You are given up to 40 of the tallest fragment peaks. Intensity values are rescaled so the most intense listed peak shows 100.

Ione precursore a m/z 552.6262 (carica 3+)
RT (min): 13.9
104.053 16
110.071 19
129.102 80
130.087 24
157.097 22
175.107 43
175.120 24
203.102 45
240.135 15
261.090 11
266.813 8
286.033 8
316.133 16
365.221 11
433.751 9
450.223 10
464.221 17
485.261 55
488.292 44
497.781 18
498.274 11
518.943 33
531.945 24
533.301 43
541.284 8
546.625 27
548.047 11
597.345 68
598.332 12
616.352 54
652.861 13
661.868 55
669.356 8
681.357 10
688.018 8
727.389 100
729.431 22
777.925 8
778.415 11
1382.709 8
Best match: TTMEKAGAHLQGGAKR
Posterior probability: 0.99
Monoisotopic mass: 1654.8573 Da
Mass error: -0.3 ppm
Matched intensity: 72%
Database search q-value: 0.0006
Observed mass: 1654.857 Da
Termini: one end was not made by the enzyme
Order not fixed by the main ion series: G7-A8, G12-K15
Peak assignments:
  104.053 imm. M
  110.071 imm. H
  175.107 a2
  175.120 y1
  203.102 b2
  261.090 internal ME
  316.133 b3-H2O
  365.221 y7^2+
  433.751 y8^2+
  464.221 b9^2+
  485.261 y14^3+
  488.292 y5
  497.781 y10^2+
  518.943 y15^3+
  533.301 y11^2+
  546.625 parent-H2O^3+
  597.345 y12^2+
  616.352 y6
  652.861 y13-H2O^2+
  661.868 y13^2+
  727.389 y14^2+
  729.431 y7

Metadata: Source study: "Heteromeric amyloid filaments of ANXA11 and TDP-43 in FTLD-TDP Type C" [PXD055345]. Origin (species): Homo sapiens. Experimental condition: material: prefrontal cortex, sarkosyl-insoluble filament extract; clinical group: FTLD-TDP type C; extract: sarkosyl-insoluble, chymotrypsin digest; fraction: 4. Digested with chymotrypsin. Mass spectrometer Q Exactive Plus, fragmentation HCD.